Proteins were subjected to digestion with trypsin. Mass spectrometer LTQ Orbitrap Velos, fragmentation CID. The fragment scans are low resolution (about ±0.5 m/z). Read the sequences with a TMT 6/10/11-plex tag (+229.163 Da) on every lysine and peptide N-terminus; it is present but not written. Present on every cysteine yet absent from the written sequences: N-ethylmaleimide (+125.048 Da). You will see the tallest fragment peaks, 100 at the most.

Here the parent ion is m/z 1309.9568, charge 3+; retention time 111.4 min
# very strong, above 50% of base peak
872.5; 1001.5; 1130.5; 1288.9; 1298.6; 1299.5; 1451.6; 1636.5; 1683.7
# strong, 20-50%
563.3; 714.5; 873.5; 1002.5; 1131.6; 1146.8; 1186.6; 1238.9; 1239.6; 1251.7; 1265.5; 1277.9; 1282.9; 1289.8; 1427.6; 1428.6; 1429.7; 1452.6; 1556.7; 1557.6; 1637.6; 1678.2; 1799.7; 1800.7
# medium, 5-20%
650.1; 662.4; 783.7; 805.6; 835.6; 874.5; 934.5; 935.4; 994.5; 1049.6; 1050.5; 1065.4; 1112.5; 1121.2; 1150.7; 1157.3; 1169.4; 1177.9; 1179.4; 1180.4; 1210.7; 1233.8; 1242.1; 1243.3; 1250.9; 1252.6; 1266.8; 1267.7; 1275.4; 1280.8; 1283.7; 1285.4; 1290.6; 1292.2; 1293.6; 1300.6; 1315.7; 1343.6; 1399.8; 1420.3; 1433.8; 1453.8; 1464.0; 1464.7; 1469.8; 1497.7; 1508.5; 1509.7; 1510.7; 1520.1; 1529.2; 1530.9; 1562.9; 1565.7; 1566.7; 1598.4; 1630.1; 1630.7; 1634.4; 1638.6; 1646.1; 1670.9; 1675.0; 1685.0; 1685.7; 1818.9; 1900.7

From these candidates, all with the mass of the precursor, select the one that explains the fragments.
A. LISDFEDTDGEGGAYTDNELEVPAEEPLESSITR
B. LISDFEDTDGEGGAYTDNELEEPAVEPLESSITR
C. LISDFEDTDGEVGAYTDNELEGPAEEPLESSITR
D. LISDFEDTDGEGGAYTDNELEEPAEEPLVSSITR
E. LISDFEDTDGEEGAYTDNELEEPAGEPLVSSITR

Answer: D, LISDFEDTDGEGGAYTDNELEEPAEEPLVSSITR. Series b and y, matched ions: 21 for A, 24 for B, 9 for C, 27 for D and 13 for E.

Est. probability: 99%
Peak annotations: 563.3 (y5); 662.4 (y6); 714.5 (y13^2); 872.5 (y8); 873.5 (y8+i); 934.5 (b6); 935.4 (b6+i); 1001.5 (y9); 1002.5 (y9+i); 1065.4 (b18^2 or y19^2); 1112.5 (y10-H2O); 1130.5 (y10); 1131.6 (y10+i); 1146.8 (y20^2); 1186.6 (b20^2); 1210.7 (y22^2); 1242.1 (b21-H2O^2); 1250.9 (b21^2); 1265.5 (b9); 1298.6 (y12); 1299.5 (y12+i); 1315.7 (b22^2); 1427.6 (y13); 1428.6 (y13+i); 1451.6 (b11); 1452.6 (b11+i); 1464.0 (b25^2); 1497.7 (y28^2); 1556.7 (y14); 1557.6 (y14+i); 1565.7 (b13); 1636.5 (b14); 1637.6 (b14+i); 1683.7 (b29^2); 1799.7 (b15); 1800.7 (b15+i); 1900.7 (b16)